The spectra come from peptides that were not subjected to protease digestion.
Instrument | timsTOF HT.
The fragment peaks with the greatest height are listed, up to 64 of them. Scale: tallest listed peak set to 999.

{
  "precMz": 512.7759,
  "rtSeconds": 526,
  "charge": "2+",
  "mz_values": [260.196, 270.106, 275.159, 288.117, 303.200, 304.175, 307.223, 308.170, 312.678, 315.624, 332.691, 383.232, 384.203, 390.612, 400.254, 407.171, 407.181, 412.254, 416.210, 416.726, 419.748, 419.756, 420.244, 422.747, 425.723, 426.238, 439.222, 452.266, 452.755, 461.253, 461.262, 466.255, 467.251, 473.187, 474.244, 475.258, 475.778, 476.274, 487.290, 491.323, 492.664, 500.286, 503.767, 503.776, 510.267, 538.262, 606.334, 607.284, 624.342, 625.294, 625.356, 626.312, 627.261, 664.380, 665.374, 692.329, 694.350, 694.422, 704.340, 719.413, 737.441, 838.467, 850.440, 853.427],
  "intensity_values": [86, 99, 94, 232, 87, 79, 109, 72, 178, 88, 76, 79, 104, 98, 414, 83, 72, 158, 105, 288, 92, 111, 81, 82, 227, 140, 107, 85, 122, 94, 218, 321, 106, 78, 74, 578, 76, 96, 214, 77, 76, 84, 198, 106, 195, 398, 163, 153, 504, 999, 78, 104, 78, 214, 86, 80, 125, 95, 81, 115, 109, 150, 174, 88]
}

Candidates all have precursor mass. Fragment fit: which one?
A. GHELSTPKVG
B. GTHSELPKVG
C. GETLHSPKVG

GETLHSPKVG, choice C.

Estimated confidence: 0.99
Fragment assignments: b(3)-18 at 270.106, b(3) at 288.117, y(3) at 303.200, y(6)^2 at 312.678, y(4)-17 at 383.232, y(4) at 400.254, int. SPKV at 412.254, b(8)-18^2 at 416.726, y(8)^2 at 419.748, b(8)^2 at 425.723, b(9)-18^2 at 466.255, b(9)^2 at 475.258, y(5) at 487.290, parent-18^2 at 503.767, a(5) at 510.267, b(5) at 538.262, y(6)-18 at 606.334, b(6)-18 at 607.284, y(6) at 624.342, b(6) at 625.294, b(7)-18 at 704.340, y(7)-18 at 719.413, y(7) at 737.441, y(8) at 838.467, b(8) at 850.440